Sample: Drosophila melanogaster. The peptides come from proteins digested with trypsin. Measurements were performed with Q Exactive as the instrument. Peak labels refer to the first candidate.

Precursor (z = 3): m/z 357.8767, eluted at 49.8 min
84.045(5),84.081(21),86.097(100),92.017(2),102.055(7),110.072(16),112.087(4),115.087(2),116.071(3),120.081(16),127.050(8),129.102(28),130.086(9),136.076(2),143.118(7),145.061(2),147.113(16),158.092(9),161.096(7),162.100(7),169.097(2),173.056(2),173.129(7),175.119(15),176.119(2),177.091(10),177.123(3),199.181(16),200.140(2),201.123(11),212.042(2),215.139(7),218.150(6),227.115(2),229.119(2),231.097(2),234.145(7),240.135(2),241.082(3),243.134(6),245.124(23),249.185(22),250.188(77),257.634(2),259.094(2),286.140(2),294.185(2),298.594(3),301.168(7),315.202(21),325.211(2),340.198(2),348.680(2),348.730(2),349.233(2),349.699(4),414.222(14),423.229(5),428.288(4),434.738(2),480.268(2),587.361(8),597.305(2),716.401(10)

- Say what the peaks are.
  147.113 (y1), 587.361 (y5), 294.185 (y5 2+), 716.401 (y6), 423.229 (y7 2+), 129.102 (y1-H2O), 130.086 (y1-NH3), 200.140 (y3-NH3 2+), 349.699 (y6-H2O 2+), 414.222 (y7-H2O 2+), 199.181 (a2), 84.045 (imm(E-H2O)), 84.081 (imm(K-NH3)), 86.097 (imm(L/I)), 102.055 (imm(E)), 112.087 (imm(R-NH3))

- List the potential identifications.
  1) LLEEGNLRK (98%)

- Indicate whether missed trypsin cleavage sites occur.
  No cut occurred after R8, so the count is 1.

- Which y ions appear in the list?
  y1, y5, y6 and y7.

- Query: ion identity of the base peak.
  Peak m/z 86.097 -> imm(L/I): the immonium ion of leucine or isoleucine.